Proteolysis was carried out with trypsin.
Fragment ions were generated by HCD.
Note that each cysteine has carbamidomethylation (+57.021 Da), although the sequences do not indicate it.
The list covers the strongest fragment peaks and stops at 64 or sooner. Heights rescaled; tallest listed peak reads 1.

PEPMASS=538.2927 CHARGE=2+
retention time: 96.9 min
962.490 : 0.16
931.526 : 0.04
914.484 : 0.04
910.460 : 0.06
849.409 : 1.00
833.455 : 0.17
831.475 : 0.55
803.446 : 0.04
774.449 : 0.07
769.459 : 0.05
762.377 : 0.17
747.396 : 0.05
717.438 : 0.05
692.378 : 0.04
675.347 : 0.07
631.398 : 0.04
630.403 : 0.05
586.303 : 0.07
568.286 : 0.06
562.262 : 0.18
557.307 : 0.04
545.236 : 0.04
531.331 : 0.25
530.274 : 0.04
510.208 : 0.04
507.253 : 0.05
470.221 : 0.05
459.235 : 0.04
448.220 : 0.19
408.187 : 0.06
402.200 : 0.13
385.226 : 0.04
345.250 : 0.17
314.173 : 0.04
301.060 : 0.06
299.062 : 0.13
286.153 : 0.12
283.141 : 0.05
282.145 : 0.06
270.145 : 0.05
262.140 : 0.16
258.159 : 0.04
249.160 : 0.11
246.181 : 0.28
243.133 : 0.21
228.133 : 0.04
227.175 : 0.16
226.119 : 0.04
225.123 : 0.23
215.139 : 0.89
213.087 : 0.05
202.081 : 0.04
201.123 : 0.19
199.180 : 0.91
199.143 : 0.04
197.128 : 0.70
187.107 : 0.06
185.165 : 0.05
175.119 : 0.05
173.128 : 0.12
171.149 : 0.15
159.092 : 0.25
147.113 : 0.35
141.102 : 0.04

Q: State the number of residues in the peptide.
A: A total of 9 residues.

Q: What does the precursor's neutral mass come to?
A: Take the m/z, subtract 1.00728, multiply what remains by 2, and you get 1074.571 Da.

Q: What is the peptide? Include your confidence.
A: {"LLSSLNWDK": 0.99}

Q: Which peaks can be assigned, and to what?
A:
147.11 y1
262.14 y2
448.22 y3
562.26 y4
675.35 y5
762.38 y6
849.41 y7
962.49 y8
227.18 b2
545.24 y4-NH3
199.18 a2
402.20 internal SSLN
159.09 imm W
Probable second peptide in the scan: EIGGSVWVVK (2+), giving b2 243.13, y2 246.18, y3 345.25, y4 531.33, y7 774.45, y8 831.48